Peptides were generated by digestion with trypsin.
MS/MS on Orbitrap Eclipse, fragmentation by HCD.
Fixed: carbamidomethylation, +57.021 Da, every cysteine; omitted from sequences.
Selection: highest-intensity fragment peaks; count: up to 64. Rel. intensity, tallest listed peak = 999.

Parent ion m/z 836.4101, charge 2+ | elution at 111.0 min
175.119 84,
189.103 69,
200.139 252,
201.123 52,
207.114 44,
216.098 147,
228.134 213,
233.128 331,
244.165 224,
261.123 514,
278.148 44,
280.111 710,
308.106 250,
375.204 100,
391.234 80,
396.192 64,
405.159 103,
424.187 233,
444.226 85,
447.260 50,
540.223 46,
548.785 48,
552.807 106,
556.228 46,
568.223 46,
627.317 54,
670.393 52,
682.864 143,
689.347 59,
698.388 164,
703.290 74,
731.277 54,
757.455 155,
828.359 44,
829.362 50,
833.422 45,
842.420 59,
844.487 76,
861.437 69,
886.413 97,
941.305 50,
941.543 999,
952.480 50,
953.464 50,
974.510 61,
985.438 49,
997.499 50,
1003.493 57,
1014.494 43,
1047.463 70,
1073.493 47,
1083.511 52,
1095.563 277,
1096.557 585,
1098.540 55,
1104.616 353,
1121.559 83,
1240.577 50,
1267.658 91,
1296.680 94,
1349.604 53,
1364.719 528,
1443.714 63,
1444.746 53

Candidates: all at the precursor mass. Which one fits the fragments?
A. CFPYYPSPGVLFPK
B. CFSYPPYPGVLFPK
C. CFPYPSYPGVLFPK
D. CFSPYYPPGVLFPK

Final answer: A, CFPYYPSPGVLFPK. b and y ions that find a matching peak: 14 for A, 6 for B, 11 for C and 6 for D.

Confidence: secure, 99%
What each peak is: internal PY-CO 233.13, y_2 244.17, internal PY 261.12, a_2 280.11, b_2 308.11, y_3 391.23, b_3 405.16, internal PYY 424.19, a_4 540.22, y_10²⁺ 552.81, b_4 568.22, y_12²⁺ 682.86, a_5 703.29, b_5 731.28, y_7 757.46, y_8 844.49, y_9 941.54, y_10 1104.62, y_11 1267.66, y_12 1364.72